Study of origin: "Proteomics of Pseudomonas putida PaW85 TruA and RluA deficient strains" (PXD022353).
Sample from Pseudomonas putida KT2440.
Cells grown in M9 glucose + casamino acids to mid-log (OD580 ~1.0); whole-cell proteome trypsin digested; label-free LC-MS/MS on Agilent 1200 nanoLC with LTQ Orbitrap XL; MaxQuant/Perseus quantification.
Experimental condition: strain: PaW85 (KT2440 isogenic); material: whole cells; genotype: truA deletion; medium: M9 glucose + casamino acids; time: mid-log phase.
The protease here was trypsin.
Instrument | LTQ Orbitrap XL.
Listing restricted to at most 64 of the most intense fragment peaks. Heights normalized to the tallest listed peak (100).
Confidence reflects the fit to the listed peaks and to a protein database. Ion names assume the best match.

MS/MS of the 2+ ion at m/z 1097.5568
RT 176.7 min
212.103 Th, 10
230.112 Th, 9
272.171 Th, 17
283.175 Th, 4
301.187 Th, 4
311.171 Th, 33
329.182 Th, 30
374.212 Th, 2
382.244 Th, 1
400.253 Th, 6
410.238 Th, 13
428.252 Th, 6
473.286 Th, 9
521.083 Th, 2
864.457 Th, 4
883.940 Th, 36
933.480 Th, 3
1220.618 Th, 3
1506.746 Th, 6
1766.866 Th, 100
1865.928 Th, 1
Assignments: 374.212 -> y(4); 473.286 -> y(5); 864.457 -> y(8); 1220.618 -> y(11); 1506.746 -> y(14); 1766.866 -> y(16); 883.940 -> y(16)++; 1865.928 -> y(17); 933.480 -> y(17)++; 230.112 -> b(3); 329.182 -> b(4); 428.252 -> b(5); 212.103 -> b(3)-H2O; 311.171 -> b(4)-H2O; 410.238 -> b(5)-H2O; 301.187 -> a(4); 400.253 -> a(5)
Peptide matches:
1. GATVVPYGTQNEIYLDVAAGR	fairly confident, 90%
Calculated mass: 2193.1066 Da
Share of listed intensity explained: 92%
Bond coverage: 8 of 20
Protein's organism: Pseudomonas putida
Order not fixed by the main ion series: G1-T3, P6-Y7, G8-Q10, N11-I13, Y14-D16, A18-R21